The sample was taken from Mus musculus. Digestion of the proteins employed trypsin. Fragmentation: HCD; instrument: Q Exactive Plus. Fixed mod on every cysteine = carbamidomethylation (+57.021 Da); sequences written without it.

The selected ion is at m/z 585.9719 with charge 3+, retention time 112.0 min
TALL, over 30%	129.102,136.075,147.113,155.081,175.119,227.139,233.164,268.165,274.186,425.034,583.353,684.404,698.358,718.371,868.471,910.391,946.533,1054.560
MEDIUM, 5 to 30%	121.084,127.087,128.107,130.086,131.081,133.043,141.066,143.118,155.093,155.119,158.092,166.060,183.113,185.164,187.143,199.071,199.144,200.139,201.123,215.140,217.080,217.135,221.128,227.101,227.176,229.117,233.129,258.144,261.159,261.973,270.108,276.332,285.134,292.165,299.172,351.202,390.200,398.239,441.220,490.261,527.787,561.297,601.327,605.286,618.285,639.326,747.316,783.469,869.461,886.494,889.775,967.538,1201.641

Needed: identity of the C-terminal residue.
R (arginine).

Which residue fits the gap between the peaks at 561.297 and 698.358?
The observed gap, 137.061, agrees with the residue mass of histidine (H), 137.059.

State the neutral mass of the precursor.
From (m/z − 1.00728) × 3 we get 1754.894 Da.

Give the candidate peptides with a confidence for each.
ASEPGLFSVGLHTGEVR (high)

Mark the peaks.
* 131.08 = a2
* 141.07 = b2-H2O
* 158.09 = y1-NH3
* 175.12 = y1
* 268.17 = internal PGL
* 270.11 = b3-H2O
* 274.19 = y2
* 527.79 = y10²⁺
* 561.30 = y5
* 601.33 = y11²⁺
* 698.36 = y6
* 868.47 = y8
* 967.54 = y9
* 1054.56 = y10
* 1201.64 = y11